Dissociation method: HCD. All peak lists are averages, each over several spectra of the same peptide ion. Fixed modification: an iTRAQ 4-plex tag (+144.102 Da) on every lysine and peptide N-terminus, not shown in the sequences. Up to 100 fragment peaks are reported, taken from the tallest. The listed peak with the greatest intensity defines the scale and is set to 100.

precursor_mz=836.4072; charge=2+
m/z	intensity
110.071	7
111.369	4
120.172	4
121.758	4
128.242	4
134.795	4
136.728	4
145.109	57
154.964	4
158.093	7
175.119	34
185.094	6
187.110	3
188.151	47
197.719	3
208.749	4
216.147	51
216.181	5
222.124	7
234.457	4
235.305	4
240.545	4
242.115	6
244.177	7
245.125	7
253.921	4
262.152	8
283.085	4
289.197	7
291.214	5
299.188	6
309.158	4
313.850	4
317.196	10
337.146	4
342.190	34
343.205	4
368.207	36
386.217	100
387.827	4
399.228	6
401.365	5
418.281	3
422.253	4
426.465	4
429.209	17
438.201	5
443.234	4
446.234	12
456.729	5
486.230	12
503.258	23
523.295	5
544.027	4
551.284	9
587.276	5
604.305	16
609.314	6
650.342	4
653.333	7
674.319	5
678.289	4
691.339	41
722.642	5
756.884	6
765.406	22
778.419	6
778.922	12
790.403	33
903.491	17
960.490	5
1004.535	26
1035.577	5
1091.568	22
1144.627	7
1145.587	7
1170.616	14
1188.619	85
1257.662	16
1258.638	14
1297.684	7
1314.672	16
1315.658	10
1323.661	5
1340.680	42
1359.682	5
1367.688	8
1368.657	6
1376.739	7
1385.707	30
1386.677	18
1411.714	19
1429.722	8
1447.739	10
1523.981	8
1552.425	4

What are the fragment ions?
- y1, 175.119
- y2, 262.152
- y4, 446.234
- y5, 503.258
- y6, 604.305
- y7, 691.339
- y8, 790.403
- y9, 903.491
- y10, 1004.535
- y11, 1091.568
- y12, 1188.619
- b1, 216.147
- b2, 317.196
- y1-17, 158.093
- y2-17, 245.125
- y4-17, 429.209
- y5-17, 486.230
- y6-17, 587.276
- y7-17, 674.319
- y12-18, 1170.616
- y13-98, 1257.662
- b2-18, 299.188
- b3-98, 386.217
- a1, 188.151
- a2, 289.197
- int(PS), 185.094
- int(VS), 187.110
- int(GPS), 242.115
- int(PSTL), 399.228
- whole tag, 145.109

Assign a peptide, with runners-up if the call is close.
ATS[Phospho]PSTLVSTGPSSR
Chance of being right: 0.99

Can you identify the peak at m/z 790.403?
At m/z 790.403 the ion is y8, which denotes the last 8 residues (VSTGPSSR), charge 1+.

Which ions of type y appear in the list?
y1, y2, y4, y5, y6, y7, y8, y9, y10, y11 and y12.